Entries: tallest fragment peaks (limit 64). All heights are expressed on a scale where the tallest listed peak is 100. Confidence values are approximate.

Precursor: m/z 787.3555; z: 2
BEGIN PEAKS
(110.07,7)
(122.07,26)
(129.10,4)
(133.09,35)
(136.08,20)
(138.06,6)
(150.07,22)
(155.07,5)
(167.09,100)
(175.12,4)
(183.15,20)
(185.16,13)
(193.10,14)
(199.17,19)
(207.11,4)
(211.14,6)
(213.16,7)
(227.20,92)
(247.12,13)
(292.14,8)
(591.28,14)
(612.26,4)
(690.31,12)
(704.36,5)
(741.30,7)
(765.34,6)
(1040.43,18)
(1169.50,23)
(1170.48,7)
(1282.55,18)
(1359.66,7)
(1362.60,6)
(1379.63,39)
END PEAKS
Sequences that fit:
1. H(cam)PLEGLEENYC(cam)R (confidence 50%)
2. (cam)-HPLEGLEENYC(cam)R (confidence 40%)
Measured neutral mass: 1572.696 Da
Explained peaks (first sequence):
175.12	y(1) +R
612.26	y(4) +NYC(cam)
741.30	y(5) +E
1040.43	y(8) +GLE
1169.50	y(9) +E
1282.55	y(10) +L
1379.63	y(11) +P
690.31	y(11)^2+
292.14	b(2) +H(cam)P
591.28	b(5) +LEG
704.36	b(6) +L
1362.60	y(11)-NH3
167.09	a(1)
183.15	internal-PL-CO
211.14	internal-PL
110.07	H immonium
136.08	Y immonium

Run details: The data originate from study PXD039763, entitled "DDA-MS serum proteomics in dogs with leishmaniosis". Species of origin: Canis lupus familiaris. Sample conditions: material: serum; extract: SCX elution 100 mM NH4HCO3. The digest was prepared with trypsin. Mass spectrometer: Q Exactive.